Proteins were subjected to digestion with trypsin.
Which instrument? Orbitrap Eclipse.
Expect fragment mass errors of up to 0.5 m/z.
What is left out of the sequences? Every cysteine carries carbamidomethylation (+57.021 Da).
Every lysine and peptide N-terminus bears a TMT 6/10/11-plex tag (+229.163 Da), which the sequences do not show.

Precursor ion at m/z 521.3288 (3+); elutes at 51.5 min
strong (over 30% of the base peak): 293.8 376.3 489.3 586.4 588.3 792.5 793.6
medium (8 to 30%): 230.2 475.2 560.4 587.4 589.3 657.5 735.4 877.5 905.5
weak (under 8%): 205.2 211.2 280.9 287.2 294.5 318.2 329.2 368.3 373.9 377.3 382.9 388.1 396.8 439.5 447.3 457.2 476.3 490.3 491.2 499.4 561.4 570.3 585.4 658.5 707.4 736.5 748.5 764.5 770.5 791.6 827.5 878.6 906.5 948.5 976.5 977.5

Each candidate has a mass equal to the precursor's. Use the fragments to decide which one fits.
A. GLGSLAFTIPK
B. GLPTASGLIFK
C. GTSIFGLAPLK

GTSIFGLAPLK, choice C. Matched b and y fragment ions: 8 for A, 3 for B and 16 for C.

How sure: high
Peaks accounted for: b1 287.2 | y3^2 293.8 | y4^2 329.2 | b5^2 368.3 | y1 376.3 | y1+i 377.3 | b2 388.1 | b6^2 396.8 | a3 447.3 | b3-H2O 457.2 | b3 475.2 | b3+i 476.3 | y2 489.3 | y2+i 490.3 | a4 560.4 | b4-H2O 570.3 | y3 586.4 | y3+i 587.4 | b4 588.3 | b4+i 589.3 | y4 657.5 | y4+i 658.5 | b5 735.4 | b5+i 736.5 | y5 770.5 | b6 792.5 | b6+i 793.6 | y6 827.5 | a7 877.5 | b7 905.5 | b7+i 906.5 | b8 976.5 | b8+i 977.5